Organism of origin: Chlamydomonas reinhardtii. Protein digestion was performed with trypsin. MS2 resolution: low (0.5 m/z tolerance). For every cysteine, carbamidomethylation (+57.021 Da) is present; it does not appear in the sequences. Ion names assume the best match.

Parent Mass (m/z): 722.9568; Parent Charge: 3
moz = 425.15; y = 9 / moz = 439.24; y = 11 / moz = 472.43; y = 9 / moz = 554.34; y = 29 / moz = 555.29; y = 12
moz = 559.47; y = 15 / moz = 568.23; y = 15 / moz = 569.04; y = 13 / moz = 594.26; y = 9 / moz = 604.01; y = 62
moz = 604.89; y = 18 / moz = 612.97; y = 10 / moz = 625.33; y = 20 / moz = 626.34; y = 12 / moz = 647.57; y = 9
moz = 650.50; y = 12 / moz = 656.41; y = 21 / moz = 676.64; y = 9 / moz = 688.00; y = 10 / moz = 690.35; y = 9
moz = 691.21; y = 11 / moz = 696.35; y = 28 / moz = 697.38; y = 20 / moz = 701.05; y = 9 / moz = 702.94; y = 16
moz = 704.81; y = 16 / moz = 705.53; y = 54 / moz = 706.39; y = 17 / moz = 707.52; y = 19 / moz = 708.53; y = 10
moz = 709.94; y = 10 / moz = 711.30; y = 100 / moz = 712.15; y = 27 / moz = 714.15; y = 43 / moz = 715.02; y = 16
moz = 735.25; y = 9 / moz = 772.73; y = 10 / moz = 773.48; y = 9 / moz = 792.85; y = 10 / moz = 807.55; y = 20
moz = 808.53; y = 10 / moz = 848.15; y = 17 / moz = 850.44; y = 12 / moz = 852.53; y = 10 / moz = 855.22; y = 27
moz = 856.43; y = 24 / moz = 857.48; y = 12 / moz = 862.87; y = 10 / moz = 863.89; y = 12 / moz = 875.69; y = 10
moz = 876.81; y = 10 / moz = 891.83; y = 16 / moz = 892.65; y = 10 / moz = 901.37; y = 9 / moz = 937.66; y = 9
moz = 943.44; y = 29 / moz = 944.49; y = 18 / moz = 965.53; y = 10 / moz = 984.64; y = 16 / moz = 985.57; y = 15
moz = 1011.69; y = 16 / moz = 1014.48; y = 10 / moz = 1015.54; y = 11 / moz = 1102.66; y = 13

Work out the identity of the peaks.
439.24  y3
554.34  y4
555.29  y4 isotope
604.01  b11-H2O^2
612.97  b11^2
625.33  y5
656.41  b12^2
696.35  y6
807.55  b15^2
850.44  b7
856.43  y7
857.48  y7 isotope
943.44  y8
944.49  y8 isotope
1014.48  y9

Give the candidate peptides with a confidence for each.
LSCTCLDDSTASCAADYEK
Probability correct: 0.99
Close rivals: none close

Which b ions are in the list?
b7, b11, b12 and b15.